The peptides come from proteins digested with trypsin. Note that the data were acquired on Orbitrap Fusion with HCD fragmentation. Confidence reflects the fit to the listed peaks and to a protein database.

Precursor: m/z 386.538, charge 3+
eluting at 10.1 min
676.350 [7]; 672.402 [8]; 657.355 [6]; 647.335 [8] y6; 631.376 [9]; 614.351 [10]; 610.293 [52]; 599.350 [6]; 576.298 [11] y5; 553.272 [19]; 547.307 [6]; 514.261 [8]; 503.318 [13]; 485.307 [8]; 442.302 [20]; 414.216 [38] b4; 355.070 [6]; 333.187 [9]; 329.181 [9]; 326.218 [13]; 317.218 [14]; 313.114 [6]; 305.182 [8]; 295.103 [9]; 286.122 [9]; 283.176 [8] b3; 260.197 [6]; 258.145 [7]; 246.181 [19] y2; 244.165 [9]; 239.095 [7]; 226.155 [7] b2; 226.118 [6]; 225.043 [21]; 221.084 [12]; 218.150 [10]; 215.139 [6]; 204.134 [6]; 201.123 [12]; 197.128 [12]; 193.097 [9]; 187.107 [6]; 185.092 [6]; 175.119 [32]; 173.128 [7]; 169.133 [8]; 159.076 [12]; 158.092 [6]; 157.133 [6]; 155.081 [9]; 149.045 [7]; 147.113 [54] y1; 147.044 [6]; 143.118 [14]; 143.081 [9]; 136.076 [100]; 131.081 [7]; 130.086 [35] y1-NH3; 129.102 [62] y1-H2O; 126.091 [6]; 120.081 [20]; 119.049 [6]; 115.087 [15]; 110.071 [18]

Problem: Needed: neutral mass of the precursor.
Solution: A neutral mass of 1156.592 Da follows from (m/z − 1.00728) × 3.

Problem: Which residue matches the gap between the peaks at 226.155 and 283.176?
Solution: Delta = 57.021; match: glycine (G) (residue mass 57.021).

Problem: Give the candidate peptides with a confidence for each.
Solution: KPGMPADNTVK (0.99)

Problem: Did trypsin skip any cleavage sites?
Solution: The peptide contains none.

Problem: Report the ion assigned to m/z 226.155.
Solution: m/z: 226.155 | Ion: b2 | Description: the first 2 residues (KP), charge 1+

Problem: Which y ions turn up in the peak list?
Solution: y1, y2, y5 and y6.